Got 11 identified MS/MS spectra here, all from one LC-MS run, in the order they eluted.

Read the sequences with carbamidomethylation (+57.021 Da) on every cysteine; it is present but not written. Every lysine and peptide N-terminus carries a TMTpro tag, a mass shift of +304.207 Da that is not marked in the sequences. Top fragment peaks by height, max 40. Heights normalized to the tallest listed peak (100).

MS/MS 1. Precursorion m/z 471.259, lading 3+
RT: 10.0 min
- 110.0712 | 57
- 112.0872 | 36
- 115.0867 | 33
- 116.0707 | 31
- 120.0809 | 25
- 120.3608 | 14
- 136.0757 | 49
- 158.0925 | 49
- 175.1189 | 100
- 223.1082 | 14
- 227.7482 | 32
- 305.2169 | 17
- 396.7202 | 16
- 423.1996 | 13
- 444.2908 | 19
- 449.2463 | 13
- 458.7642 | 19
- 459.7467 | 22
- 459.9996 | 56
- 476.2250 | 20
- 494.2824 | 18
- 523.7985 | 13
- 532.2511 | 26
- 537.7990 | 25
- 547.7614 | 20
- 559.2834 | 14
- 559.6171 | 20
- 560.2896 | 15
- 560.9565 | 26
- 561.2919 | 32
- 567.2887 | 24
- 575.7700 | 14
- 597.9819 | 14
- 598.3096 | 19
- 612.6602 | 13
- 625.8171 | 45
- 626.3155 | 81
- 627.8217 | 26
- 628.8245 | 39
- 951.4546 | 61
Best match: RPGTEAASYR
P(correct): 99%
Backbone bonds with an ion: 6 of 9; Protein match: Centrosomal protein of 170 kDa protein B (CEP170B, Q9Y4F5); Protein's organism: Homo sapiens; Precursor neutral mass: 1410.755 Da
Labelled peaks:
- y1, 175.12
- y5, 567.29
- y9, 951.45
- y9++, 476.23
- b6++, 458.76
- b7++, 494.28
- b8++, 537.80
- y1-NH3, 158.09
- Imm-R-NH3, 112.09
- Imm-Y, 136.08
- tag ion, 305.22

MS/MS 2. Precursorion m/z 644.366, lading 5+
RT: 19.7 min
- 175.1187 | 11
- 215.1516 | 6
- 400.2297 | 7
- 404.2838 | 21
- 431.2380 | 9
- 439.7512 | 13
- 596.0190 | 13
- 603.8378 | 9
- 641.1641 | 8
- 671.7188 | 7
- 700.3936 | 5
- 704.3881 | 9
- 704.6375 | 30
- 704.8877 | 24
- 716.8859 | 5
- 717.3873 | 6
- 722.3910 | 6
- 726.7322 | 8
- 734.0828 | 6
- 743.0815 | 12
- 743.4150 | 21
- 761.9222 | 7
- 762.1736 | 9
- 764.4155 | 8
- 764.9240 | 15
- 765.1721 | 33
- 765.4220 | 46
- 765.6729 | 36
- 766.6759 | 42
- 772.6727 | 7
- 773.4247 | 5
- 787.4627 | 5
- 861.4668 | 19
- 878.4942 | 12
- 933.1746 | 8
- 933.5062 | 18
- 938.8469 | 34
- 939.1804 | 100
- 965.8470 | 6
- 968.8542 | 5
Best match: VPASQPRPESKPESQIPPQRPQR
P(correct): 90%
Backbone bonds with an ion: 10 of 22; Protein match: Ras GTPase-activating protein-binding protein 1 (G3BP1, Q13283); Protein's organism: Homo sapiens; Precursor neutral mass: 3216.794 Da
Labelled peaks:
- y1, 175.12
- y3, 400.23
- y7, 878.49
- y7++, 439.75
- y10++, 603.84
- y12++, 716.89
- y16+++, 726.73
- y22+++, 938.85
- b1, 404.28
- b5, 787.46
- b11+++, 596.02
- b14+++, 700.39
- b15+++, 743.08
- y6-NH3, 764.42
- y7-NH3, 861.47
- y7-NH3++, 431.24
- y12++ isotope, 717.39
- b15+++ isotope, 743.42
- y22+++ isotope, 939.18

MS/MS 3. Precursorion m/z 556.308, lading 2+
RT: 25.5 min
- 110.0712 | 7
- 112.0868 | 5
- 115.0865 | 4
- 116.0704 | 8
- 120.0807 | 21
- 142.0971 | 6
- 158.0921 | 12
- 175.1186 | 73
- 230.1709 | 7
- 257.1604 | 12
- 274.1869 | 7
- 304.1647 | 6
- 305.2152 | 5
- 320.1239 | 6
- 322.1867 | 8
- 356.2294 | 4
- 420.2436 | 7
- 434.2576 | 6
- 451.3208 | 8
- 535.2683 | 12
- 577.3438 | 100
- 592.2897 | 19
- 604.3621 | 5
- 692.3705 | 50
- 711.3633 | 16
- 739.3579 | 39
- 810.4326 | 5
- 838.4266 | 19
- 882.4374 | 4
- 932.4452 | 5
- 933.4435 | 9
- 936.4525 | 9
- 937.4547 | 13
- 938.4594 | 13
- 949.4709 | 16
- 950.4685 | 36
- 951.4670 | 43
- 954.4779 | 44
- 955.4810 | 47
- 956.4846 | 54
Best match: DDGFVVR
P(correct): 99%
Backbone bonds with an ion: 6 of 6; Protein match: E3 ubiquitin-protein ligase MYCBP2 (MYCBP2, O75592); Protein's organism: Homo sapiens; Precursor neutral mass: 1110.601 Da
Labelled peaks:
- y1, 175.12
- y2, 274.19
- y5, 577.34
- y6, 692.37
- b1, 420.24
- b2, 535.27
- b3, 592.29
- b4, 739.36
- b5, 838.43
- y1-NH3, 158.09
- y2-NH3, 257.16
- y3-NH3, 356.23
- a4, 711.36
- a5, 810.43
- int. GFV, 304.16
- int. DGF, 320.12
- Imm-R-NH3, 112.09
- Imm-F, 120.08
- tag ion, 305.22

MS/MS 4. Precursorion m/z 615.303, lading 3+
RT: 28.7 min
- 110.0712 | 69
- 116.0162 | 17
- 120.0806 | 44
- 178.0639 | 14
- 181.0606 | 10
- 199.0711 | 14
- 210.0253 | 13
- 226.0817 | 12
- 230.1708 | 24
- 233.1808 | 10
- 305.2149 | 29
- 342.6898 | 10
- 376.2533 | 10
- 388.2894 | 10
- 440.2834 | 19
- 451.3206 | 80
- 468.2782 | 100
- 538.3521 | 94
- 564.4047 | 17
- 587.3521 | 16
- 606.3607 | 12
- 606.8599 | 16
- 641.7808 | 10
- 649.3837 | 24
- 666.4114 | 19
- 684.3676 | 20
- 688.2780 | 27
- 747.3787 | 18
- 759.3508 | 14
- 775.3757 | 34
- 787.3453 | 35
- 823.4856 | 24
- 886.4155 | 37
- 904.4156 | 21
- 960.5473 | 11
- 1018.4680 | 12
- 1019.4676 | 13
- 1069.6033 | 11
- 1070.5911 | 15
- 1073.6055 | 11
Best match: YFCENCQSK
P(correct): 99%
Backbone bonds with an ion: 7 of 8; Protein match: Ubiquitin carboxyl-terminal hydrolase 48 (USP48, Q86UV5); Protein's organism: Homo sapiens; Precursor neutral mass: 1842.887 Da
Labelled peaks:
- y1, 451.32
- y2, 538.35
- y3, 666.41
- b1, 468.28
- b3, 775.38
- b4, 904.42
- b5, 1018.47
- y3-NH3, 649.38
- b4-H2O, 886.42
- a1, 440.28
- a2, 587.35
- a3, 747.38
- Imm-F, 120.08
- tag ion, 305.21
- b5 isotope, 1019.47

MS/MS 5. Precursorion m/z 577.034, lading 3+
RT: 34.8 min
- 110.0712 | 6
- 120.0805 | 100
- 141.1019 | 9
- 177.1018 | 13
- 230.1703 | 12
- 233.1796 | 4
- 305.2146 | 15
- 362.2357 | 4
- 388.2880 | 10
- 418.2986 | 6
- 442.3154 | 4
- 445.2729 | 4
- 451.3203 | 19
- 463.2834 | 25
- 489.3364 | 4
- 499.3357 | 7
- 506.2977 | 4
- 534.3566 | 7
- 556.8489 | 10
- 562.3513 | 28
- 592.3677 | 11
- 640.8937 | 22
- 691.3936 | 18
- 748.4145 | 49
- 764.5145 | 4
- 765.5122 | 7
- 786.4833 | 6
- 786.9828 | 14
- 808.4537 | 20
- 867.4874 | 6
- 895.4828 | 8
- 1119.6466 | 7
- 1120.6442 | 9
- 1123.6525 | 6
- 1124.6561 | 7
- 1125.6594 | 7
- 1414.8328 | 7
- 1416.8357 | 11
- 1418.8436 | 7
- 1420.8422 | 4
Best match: LAKPMEK
P(correct): 90%
Backbone bonds with an ion: 4 of 6; Protein match: DBIRD complex subunit ZNF326 (ZNF326, Q5BKZ1); Protein's organism: Homo sapiens; Precursor neutral mass: 1728.080 Da
Labelled peaks:
- y1, 451.32
- y4, 808.45
- b1, 418.30
- b2, 489.34
- y2-H2O, 562.35
- tag ion, 305.21

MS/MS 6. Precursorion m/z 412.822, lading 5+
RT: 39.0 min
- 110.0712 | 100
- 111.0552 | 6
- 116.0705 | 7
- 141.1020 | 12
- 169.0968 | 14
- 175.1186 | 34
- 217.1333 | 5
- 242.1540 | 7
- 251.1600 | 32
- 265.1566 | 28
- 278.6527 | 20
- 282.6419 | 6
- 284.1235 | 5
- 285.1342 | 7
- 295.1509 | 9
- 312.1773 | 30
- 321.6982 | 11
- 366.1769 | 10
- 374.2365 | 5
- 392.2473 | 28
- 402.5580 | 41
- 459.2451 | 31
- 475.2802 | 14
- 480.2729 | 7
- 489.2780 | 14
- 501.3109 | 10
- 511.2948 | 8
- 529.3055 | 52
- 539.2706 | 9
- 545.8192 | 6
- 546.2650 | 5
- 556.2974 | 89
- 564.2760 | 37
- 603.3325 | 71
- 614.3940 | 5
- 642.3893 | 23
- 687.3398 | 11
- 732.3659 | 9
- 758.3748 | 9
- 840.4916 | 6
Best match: SHLPTHLDPAMPFHR
P(correct): 99%
Backbone bonds with an ion: 13 of 14; Protein match: Nuclear receptor corepressor 1 (NCOR1, O75376); Protein's organism: Homo sapiens; Precursor neutral mass: 2059.074 Da
Labelled peaks:
- y1, 175.12
- y2, 312.18
- y3, 459.25
- y4, 556.30
- y4++, 278.65
- y5, 687.34
- y6, 758.37
- b1, 392.25
- b2, 529.31
- b2++, 265.16
- b3, 642.39
- b3++, 321.70
- b5, 840.49
- b6++, 489.28
- b7++, 545.82
- b8++, 603.33
- b8+++, 402.56
- y2-NH3, 295.15
- y4-NH3, 539.27
- b2-H2O, 511.29
- b6-H2O++, 480.27
- a2, 501.31
- a3, 614.39
- int. PA-CO, 141.10
- int. PA, 169.10
- int. DPA, 284.12
- int. FH, 285.13
- int. HLD, 366.18
- int. PTHLD, 564.28
- Imm-H, 110.07

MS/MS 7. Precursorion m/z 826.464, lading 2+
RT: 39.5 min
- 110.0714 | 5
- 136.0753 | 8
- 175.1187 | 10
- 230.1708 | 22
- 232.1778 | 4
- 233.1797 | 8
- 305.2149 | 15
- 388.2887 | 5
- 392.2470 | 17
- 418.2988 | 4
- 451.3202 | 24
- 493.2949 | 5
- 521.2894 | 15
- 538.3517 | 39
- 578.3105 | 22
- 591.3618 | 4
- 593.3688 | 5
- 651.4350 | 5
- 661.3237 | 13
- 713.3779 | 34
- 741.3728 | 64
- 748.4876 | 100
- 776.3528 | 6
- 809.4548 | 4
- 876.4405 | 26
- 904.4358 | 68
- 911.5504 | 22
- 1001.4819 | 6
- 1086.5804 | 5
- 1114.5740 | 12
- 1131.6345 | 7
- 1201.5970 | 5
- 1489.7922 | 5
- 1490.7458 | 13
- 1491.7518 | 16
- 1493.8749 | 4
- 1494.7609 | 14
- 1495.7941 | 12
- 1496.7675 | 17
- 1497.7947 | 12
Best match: SEGYYPISK
P(correct): 99%
Backbone bonds with an ion: 8 of 8; Protein match: Histone-lysine N-methyltransferase SETD1A (SETD1A, O15047); Protein's organism: Homo sapiens; Precursor neutral mass: 1650.913 Da
Labelled peaks:
- y1, 451.32
- y2, 538.35
- y3, 651.44
- y4, 748.49
- y5, 911.55
- y7, 1131.63
- b1, 392.25
- b2, 521.29
- b3, 578.31
- b4, 741.37
- b5, 904.44
- b6, 1001.48
- b7, 1114.57
- b8, 1201.60
- a2, 493.29
- a4, 713.38
- a5, 876.44
- a7, 1086.58
- Imm-Y, 136.08
- tag ion, 305.21

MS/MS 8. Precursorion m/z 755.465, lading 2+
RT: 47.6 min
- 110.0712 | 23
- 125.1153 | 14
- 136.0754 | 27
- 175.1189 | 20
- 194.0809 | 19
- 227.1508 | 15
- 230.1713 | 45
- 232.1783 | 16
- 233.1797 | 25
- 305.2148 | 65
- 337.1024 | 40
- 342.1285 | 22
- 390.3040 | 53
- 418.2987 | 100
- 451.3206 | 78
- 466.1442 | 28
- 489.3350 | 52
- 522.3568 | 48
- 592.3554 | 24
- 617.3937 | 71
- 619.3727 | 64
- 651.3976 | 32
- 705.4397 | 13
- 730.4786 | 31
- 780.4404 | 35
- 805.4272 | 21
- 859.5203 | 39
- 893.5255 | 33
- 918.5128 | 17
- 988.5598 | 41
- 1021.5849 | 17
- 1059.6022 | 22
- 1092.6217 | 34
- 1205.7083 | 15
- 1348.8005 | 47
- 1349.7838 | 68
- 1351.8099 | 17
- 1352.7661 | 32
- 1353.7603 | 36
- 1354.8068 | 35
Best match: LAQLEEAK
P(correct): 90%
Backbone bonds with an ion: 7 of 7; Protein match: ATP synthase peripheral stalk subunit b, mitochondrial (ATP5PB, P24539); Protein's organism: Homo sapiens; Precursor neutral mass: 1508.915 Da
Labelled peaks:
- y1, 451.32
- y2, 522.36
- y3, 651.40
- y4, 780.44
- y5, 893.53
- y6, 1021.58
- y7, 1092.62
- b1, 418.30
- b2, 489.34
- b3, 617.39
- b4, 730.48
- b5, 859.52
- b6, 988.56
- b7, 1059.60
- a1, 390.30
- tag ion, 305.21

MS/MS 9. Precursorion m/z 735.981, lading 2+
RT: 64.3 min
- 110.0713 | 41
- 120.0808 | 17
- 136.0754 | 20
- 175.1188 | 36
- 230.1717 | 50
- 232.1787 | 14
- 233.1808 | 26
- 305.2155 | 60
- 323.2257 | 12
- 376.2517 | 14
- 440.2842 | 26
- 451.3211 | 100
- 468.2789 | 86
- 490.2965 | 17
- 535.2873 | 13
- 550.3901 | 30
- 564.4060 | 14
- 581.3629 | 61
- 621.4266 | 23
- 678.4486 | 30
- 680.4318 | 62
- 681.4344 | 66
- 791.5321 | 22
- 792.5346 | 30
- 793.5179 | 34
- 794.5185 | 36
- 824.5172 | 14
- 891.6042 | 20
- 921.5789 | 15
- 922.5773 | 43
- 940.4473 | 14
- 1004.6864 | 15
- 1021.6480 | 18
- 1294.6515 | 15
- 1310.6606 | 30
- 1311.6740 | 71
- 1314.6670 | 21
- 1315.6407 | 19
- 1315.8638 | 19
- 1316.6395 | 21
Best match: YIVIQVK
P(correct): 99%
Backbone bonds with an ion: 6 of 6; Protein match: Ral GTPase-activating protein subunit alpha-1 (RALGAPA1, Q6GYQ0); Protein's organism: Homo sapiens; Precursor neutral mass: 1469.947 Da
Labelled peaks:
- y1, 451.32
- y2, 550.39
- y3, 678.45
- y4, 791.53
- b1, 468.28
- b2, 581.36
- b3, 680.43
- b4, 793.52
- b5, 921.58
- a1, 440.28
- Imm-Y, 136.08
- tag ion, 305.22

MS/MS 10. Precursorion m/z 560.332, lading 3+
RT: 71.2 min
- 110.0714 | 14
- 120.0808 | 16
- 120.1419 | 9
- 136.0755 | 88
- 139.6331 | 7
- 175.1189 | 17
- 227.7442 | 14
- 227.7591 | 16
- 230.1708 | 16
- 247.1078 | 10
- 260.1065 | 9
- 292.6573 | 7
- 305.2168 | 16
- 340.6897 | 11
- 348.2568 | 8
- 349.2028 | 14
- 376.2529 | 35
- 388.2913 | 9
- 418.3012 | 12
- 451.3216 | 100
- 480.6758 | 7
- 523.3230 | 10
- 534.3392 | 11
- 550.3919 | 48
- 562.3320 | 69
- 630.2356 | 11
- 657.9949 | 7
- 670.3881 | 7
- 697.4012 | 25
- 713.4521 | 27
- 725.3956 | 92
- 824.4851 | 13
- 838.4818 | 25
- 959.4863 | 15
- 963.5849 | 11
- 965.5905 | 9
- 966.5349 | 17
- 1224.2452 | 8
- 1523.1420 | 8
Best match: AWYIQYVK
P(correct): 99%
Backbone bonds with an ion: 7 of 7; Protein match: Carbohydrate-responsive element-binding protein (MLXIPL, Q9NP71); Protein's organism: Homo sapiens; Precursor neutral mass: 1677.974 Da
Labelled peaks:
- y1, 451.32
- y2, 550.39
- y3, 713.45
- b1, 376.25
- b2, 562.33
- b3, 725.40
- b4, 838.48
- b5, 966.53
- y4-NH3, 824.49
- a1, 348.26
- a2, 534.34
- a3, 697.40
- Imm-Y, 136.08
- tag ion, 305.22

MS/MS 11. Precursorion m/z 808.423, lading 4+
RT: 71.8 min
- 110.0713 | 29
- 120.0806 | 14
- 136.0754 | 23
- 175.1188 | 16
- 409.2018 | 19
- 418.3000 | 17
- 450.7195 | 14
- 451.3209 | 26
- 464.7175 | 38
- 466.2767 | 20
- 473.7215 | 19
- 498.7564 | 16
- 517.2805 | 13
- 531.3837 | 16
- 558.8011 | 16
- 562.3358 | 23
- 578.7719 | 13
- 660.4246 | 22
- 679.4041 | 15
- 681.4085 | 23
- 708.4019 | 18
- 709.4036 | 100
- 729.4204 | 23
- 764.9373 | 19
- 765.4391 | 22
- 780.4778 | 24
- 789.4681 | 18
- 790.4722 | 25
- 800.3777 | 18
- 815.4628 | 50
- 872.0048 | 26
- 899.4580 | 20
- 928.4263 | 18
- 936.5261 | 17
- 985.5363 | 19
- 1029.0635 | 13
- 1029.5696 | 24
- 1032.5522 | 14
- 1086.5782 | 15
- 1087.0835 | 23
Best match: HM[+15.9949]DGGQIDGQEITATAVLAPWPRPPPR
P(correct): 90%
Backbone bonds with an ion: 10 of 26; Protein match: RNA-binding protein with serine-rich domain 1 (RNPS1, Q15287); Protein's organism: Homo sapiens; Precursor neutral mass: 3229.663 Da
Labelled peaks:
- y1, 175.12
- y4, 466.28
- y13++, 729.42
- y14++, 764.94
- y15++, 815.46
- y16++, 872.00
- y17++, 936.53
- y19++, 1029.06
- y20++, 1086.58
- b6++, 473.72
- y8-NH3, 985.54
- b6-H2O, 928.43
- b6-H2O++, 464.72
- b8-H2O++, 578.77
- Imm-H, 110.07
- y14++ isotope, 765.44
- y19++ isotope, 1029.57
- y20++ isotope, 1087.08

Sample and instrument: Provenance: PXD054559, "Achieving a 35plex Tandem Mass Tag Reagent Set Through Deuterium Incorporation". Sample source (organism): Homo sapiens. Sample details: material: cells. Protease: trypsin. Fragmentation | HCD.